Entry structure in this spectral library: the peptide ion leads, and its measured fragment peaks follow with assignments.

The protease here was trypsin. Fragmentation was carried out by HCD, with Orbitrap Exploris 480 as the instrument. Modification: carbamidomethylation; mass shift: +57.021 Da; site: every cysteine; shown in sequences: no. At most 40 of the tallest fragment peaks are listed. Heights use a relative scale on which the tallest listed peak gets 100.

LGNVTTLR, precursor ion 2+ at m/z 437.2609
m/z 101.07; h 15 | m/z 110.07; h 7
m/z 120.08; h 7 | m/z 128.11; h 7
m/z 129.10; h 25 | m/z 136.08; h 5
m/z 143.12; h 10; annotation a2 | m/z 147.11; h 7
m/z 155.08; h 7 | m/z 171.11; h 15; annotation b2
m/z 173.13; h 100 | m/z 175.12; h 15; annotation y1
m/z 186.12; h 8 | m/z 201.12; h 12
m/z 213.09; h 8 | m/z 214.15; h 5
m/z 271.69; h 11 | m/z 285.16; h 19; annotation b3
m/z 356.23; h 5 | m/z 361.20; h 55
m/z 389.25; h 9; annotation y3 | m/z 464.73; h 11
m/z 468.23; h 5 | m/z 490.30; h 49; annotation y4
m/z 496.73; h 8 | m/z 497.24; h 11
m/z 522.25; h 10 | m/z 522.75; h 12
m/z 542.37; h 18 | m/z 554.25; h 7
m/z 554.75; h 10 | m/z 589.37; h 18; annotation y5
m/z 604.32; h 5 | m/z 656.29; h 9
m/z 687.36; h 6 | m/z 703.41; h 22; annotation y6
m/z 743.40; h 17; annotation y7-NH3 | m/z 747.30; h 5
m/z 760.43; h 49; annotation y7 | m/z 774.40; h 8
Confidence: confident, 99%